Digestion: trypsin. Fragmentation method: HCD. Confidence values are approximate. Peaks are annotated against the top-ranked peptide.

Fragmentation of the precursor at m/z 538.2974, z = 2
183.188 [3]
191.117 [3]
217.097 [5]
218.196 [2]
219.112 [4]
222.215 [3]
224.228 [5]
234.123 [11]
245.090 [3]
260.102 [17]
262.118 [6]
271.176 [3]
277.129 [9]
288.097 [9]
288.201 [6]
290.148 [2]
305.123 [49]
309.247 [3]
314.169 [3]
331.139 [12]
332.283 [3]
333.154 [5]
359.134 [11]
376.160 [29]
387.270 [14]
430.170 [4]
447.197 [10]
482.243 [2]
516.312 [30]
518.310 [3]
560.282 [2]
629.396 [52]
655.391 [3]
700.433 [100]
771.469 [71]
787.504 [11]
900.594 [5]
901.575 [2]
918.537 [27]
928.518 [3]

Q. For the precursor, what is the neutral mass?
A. The calculation (m/z − 1.00728) × 2 returns 1074.580 Da.

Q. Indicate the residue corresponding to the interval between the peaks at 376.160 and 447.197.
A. Observed difference: 71.037. Matching residue: alanine (A). Residue mass: 71.037.

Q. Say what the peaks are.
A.
- 191.117: internal FA-CO
- 219.112: internal FA
- 271.176: y(2)-NH3
- 277.129: a(2)
- 288.097: b(2)-NH3
- 288.201: y(2)
- 290.148: internal FAA
- 305.123: b(2)
- 314.169: internal ALE
- 359.134: b(3)-NH3
- 376.160: b(3)
- 387.270: y(3)
- 430.170: b(4)-NH3
- 447.197: b(4)
- 516.312: y(4)
- 560.282: b(5)
- 629.396: y(5)
- 700.433: y(6)
- 771.469: y(7)
- 918.537: y(8)

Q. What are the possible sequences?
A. {"(carb)-NFAALEVLR": "99%"}

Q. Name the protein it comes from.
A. UDP-N-acetylhexosamine pyrophosphorylase-like protein 1 (UAP1L1, Q3KQV9), residues 394 to 402.